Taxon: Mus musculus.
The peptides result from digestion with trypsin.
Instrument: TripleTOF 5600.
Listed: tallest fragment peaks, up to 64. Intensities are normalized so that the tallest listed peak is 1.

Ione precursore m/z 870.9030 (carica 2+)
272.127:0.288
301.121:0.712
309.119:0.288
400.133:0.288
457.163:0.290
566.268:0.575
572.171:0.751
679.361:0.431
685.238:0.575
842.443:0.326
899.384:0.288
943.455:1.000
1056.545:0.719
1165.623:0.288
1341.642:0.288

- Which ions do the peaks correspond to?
  - 400.133: b3
- 566.268: y4
- 572.171: b5
- 679.361: y5
- 899.384: b8
- 943.455: y7
- 1056.545: y8

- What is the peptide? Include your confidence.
  [Gln->pyro-Glu]-QC[Carbamidomethyl]QGDLITYINYNR
Confidence in the match: very high, 99%

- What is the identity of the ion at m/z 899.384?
  For m/z 899.384, the assignment is b8: the first 8 residues (QCQGDLIT), charge 1+.